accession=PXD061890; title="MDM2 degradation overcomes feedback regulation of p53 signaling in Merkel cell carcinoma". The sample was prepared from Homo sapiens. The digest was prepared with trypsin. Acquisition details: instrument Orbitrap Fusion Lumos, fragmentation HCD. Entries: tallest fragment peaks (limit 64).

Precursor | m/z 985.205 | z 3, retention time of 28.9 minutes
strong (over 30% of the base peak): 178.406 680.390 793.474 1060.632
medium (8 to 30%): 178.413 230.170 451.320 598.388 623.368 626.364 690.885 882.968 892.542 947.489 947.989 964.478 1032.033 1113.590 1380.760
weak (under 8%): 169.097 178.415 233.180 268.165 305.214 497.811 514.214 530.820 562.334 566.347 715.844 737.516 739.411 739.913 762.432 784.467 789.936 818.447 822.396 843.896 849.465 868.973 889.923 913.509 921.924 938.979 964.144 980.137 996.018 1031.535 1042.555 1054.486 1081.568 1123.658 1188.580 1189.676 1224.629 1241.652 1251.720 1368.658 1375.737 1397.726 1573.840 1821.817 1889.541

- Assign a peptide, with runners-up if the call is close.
  [+304.2071]-K[+304.2071]QEEQEPTGEEPAVLGGDK[+304.2071] (prob. 0.99)

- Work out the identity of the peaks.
  internal-PA: 169.10
internal-PAV: 268.17
cleaved tag: 305.21
y1: 451.32
b3^2+: 497.81
internal-PTGEE: 514.21
y8^2+: 530.82
b4^2+: 562.33
y2: 566.35
y3: 623.37
b5^2+: 626.36
y4: 680.39
b6^2+: 690.89
b1: 737.52
b7^2+: 739.41
b7^2+ 13C: 739.91
b8^2+: 789.94
y5: 793.47
b9^2+: 818.45
b10^2+: 882.97
y6: 892.54
b11-17^2+: 938.98
b11^2+: 947.49
b11^2+ 13C: 947.99
b12^2+: 996.02
b13^2+: 1031.54
b13^2+ 13C: 1032.03
y8: 1060.63
b4: 1123.66
y9: 1189.68
b5: 1251.72
y11: 1375.74
b6: 1380.76
y13: 1573.84

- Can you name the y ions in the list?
  y1, y2, y3, y4, y5, y6, y8, y9, y11 and y13.

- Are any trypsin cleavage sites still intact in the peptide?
  Number missed: 1, directly after K1.